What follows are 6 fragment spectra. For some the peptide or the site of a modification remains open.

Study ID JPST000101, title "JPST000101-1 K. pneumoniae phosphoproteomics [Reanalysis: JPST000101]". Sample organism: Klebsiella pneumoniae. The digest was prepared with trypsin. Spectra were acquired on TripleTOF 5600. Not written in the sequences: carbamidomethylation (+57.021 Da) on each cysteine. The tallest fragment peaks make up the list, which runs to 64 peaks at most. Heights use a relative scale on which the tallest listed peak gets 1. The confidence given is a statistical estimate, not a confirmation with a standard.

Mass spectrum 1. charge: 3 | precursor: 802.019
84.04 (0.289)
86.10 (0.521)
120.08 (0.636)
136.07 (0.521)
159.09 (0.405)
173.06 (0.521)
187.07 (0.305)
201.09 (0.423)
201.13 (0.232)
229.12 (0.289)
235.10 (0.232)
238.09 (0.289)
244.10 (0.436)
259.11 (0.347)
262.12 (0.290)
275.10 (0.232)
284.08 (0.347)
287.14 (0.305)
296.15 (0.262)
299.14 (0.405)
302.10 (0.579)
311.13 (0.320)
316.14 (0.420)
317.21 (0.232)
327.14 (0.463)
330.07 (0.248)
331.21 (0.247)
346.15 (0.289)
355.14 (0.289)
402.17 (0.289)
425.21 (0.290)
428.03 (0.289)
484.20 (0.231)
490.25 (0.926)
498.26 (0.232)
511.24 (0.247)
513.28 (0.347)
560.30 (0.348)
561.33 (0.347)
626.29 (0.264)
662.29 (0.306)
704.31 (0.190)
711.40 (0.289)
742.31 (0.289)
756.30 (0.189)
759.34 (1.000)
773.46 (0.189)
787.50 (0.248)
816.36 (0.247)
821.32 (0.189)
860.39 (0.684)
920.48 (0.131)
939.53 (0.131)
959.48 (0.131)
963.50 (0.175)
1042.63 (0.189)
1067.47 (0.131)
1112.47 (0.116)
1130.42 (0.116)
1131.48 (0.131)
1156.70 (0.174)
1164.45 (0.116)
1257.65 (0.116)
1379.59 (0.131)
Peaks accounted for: E-H2O immonium at 84.04 | F immonium at 120.08 | W immonium at 159.09 | b3-H2O at 284.08 | y2-NH3 at 287.14 | b3 at 302.10 | b5-H2O at 484.20 | y3 at 490.25 | y5 at 662.29 | y6-NH3 at 742.31 | y6 at 759.34 | y7 at 860.39 | y8 at 959.48 | b10 at 1112.47
Proposed peptide: DGEVTDFNFSGFEVTPGDWER
Estimated confidence: fairly confident, 90%
Stretches of unproven order: D1-E3, V4-S10, G11-E13, G17-D18, W19-R21

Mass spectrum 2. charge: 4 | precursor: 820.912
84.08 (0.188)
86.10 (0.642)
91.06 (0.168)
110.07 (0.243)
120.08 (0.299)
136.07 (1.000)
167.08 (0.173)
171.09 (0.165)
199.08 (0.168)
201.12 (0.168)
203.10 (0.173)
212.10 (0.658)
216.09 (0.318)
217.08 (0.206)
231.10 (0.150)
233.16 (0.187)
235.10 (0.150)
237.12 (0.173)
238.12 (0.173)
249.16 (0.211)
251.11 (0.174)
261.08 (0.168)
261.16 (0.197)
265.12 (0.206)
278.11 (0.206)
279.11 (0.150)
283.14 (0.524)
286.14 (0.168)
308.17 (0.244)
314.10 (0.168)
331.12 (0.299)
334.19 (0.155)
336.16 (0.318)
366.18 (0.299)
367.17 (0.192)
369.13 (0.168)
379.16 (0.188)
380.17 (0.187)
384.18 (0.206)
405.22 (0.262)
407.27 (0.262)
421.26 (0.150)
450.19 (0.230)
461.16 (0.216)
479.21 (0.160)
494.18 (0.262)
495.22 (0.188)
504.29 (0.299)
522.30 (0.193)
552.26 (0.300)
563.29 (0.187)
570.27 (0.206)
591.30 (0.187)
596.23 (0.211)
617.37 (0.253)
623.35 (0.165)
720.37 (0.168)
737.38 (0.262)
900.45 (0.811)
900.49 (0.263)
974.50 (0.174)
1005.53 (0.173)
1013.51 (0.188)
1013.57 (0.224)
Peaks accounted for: L/I immonium at 86.10 | H immonium at 110.07 | F immonium at 120.08 | a2 at 203.10 | b2 at 231.10 | y3 at 407.27 | int. HAVI at 421.26 | b5-H2O at 495.22 | y4-H2O at 504.29 | y4 at 522.30 | int. PNATW at 570.27 | y5 at 623.35 | y6-NH3 at 720.37 | y6 at 737.38 | y7 at 900.45
Proposed peptide: ETPNATWPVHAVITNSTYDGLLYNTDFIK
Estimated confidence: tentative, 60%
Alternative assignments: something else, tentative, 40%

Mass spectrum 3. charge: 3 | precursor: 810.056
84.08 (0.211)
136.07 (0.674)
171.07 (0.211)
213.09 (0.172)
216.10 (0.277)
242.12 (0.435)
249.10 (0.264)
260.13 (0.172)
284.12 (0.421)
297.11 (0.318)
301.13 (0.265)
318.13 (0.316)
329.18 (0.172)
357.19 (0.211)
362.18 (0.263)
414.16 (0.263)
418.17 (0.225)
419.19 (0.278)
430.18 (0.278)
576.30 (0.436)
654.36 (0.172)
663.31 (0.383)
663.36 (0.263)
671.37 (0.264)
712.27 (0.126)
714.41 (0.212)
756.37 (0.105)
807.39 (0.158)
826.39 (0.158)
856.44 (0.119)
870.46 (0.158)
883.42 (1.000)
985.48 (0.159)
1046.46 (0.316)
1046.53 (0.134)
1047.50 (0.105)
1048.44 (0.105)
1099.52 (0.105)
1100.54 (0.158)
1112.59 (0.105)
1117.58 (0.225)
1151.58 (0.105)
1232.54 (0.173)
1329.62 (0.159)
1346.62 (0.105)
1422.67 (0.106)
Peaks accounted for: int. PDA at 284.12 | y2-NH3 at 318.13 | int. SGAL at 329.18 | int. EHY at 430.18 | y5 at 576.30 | y7 at 826.39 | b7 at 870.46 | y8 at 883.42 | y9 at 1046.46 | b19 2+ at 1047.50 | b9 at 1099.52 | y11 at 1232.54 | y12 at 1329.62
Proposed peptide: KLEHYAQNDPDAYGYSGALCR
Estimated confidence: fairly confident, 90%
Stretches of unproven order: K1-Q7, N8-D9, D11-A12, Y15-S16, G17-L19, C20-R21

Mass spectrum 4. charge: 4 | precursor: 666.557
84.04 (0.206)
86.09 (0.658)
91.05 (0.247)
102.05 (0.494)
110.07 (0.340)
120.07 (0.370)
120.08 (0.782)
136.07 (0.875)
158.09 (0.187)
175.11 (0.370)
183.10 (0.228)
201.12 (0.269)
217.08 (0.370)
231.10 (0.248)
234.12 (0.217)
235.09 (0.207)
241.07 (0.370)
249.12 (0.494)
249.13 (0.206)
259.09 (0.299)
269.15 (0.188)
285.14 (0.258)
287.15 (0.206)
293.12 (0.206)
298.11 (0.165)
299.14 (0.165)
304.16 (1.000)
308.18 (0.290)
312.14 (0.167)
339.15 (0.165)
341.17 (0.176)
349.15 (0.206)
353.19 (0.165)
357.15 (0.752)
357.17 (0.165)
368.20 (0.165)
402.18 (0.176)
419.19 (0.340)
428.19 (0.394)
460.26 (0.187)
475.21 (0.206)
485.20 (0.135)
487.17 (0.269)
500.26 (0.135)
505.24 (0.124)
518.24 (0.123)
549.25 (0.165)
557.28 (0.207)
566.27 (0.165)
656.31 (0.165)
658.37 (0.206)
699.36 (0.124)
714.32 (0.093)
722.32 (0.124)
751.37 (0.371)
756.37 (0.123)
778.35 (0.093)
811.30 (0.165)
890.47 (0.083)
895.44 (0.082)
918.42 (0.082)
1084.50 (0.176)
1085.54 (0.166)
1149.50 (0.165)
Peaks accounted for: H immonium at 110.07 | y2 at 304.16 | b3-H2O at 339.15 | b3 at 357.15 | y3 at 419.19 | b4 at 428.19 | y8-H2O 2+ at 505.24 | y9 at 1084.50
Proposed peptide: CPVAGYEFEEFIHGIYNAFDER
Estimated confidence: tentative, 60%
Alternative assignments: something else, tentative, 40%

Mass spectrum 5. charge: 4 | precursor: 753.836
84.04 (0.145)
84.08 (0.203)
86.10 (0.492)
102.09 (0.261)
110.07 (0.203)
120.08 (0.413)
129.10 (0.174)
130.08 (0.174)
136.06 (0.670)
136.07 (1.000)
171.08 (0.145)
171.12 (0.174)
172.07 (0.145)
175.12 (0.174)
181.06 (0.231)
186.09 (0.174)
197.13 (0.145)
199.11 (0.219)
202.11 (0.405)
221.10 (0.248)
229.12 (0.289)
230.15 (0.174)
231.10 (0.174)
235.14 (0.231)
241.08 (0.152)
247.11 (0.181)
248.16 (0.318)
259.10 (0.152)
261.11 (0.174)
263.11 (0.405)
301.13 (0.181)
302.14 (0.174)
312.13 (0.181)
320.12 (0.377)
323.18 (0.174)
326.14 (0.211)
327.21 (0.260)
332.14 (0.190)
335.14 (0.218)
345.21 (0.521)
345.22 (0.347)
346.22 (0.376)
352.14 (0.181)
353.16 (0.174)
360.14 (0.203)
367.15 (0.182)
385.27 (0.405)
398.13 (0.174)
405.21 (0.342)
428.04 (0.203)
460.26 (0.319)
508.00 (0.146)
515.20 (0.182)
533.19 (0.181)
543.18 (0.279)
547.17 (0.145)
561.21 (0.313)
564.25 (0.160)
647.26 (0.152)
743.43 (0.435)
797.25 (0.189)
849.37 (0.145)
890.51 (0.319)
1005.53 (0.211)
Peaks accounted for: E-H2O immonium at 84.04 | K-NH3 immonium at 84.08 | L/I immonium at 86.10 | F immonium at 120.08 | y1-H2O at 129.10 | Y immonium at 136.07 | y2-H2O at 230.15 | y2 at 248.16 | int. ATE at 302.14 | int. DFG at 320.12 | y3-H2O at 327.21 | b5-NH3 at 398.13 | y7 at 743.43 | y8 at 890.51 | y9 at 1005.53
Proposed peptide: AGDGNYGYNAATEEYGNM(+15.99)IDFGILDPTK
Estimated confidence: tentative, 60%
Alternative assignments: something else, tentative, 40%

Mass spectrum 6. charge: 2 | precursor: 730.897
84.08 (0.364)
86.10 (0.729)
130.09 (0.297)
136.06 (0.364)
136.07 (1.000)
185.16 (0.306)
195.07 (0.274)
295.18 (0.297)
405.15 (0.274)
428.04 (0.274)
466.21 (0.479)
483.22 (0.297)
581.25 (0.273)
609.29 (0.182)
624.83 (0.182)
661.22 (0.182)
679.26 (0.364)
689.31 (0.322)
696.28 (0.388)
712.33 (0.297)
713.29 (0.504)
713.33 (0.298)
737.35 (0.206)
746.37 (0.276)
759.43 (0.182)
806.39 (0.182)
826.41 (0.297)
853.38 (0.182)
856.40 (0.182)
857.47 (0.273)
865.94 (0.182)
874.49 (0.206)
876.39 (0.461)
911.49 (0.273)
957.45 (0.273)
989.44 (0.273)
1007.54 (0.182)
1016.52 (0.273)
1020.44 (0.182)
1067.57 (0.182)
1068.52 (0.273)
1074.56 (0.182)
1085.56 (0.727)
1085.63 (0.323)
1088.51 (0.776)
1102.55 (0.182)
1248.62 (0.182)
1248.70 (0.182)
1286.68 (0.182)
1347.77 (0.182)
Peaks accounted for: K-NH3 immonium at 84.08 | L/I immonium at 86.10 | y1-NH3 at 130.09 | Y immonium at 136.07 | a2 at 185.16 | y10 2+ at 624.83 | int. PNDRDD at 713.29 | y6 at 759.43 | y9-NH3 at 1068.52 | y9 at 1085.56 | b9 at 1088.51 | y10 at 1248.62
Proposed peptide: IVYPNDRDDLLK
Estimated confidence: fairly confident, 90%
Stretches of unproven order: I1-V2, P4-D6, R7-D9, L10-K12